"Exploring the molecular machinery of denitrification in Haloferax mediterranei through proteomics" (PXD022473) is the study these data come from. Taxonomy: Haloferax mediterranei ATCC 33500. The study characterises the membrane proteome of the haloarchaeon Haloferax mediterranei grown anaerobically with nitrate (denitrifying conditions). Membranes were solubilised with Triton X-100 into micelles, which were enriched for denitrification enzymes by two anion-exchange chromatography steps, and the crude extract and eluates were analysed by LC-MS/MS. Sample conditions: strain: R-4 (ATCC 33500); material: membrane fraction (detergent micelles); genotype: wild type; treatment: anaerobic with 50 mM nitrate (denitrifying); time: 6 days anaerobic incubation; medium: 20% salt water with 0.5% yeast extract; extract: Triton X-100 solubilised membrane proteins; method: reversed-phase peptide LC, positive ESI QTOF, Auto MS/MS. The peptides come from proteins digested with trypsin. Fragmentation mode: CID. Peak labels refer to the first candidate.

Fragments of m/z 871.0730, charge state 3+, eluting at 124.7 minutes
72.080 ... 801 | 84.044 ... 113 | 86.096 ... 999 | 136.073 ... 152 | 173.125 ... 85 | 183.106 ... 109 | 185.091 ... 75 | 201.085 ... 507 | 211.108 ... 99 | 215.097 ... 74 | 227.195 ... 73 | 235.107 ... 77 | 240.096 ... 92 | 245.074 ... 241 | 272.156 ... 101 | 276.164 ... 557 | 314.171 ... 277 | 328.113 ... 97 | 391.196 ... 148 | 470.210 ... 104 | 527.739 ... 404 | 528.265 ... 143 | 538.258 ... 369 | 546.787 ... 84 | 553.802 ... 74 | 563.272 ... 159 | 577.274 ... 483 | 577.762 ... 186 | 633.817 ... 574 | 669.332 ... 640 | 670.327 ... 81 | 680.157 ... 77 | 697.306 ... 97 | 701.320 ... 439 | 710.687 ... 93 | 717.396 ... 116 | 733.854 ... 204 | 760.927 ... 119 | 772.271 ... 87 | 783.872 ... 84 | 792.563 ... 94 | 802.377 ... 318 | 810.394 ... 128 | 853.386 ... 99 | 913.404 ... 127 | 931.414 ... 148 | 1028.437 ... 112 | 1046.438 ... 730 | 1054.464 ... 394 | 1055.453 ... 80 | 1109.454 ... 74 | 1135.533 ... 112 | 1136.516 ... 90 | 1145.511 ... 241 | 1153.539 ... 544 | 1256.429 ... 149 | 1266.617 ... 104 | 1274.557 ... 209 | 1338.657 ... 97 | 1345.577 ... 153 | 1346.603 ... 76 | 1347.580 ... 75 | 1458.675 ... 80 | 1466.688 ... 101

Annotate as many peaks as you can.
86.096	imm(L/I)
72.080	imm(V)
1046.438	y8
276.164	y2
1153.539	b11
201.085	internal-AE
701.320	y5
1054.464	b10
538.258	y4
802.377	y6
314.171	internal-LAE
245.074	internal-ED
1145.511	y9
1274.557	y10
1345.577	y11
136.073	imm(Y)
931.414	y7
391.196	y3
810.394	b8
913.404	y7-H2O
84.044	imm(E-H2O)
1028.437	y8-H2O
1135.533	b11-H2O
1266.617	b12
1466.688	b14
697.306	b7
1136.516	b11-NH3
1458.675	y12

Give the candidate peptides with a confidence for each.
TPDGPQTLEDVLAEVDETYFDTR, probability 95%

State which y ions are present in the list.
y2, y3, y4, y5, y6, y7, y8, y9, y10, y11 and y12.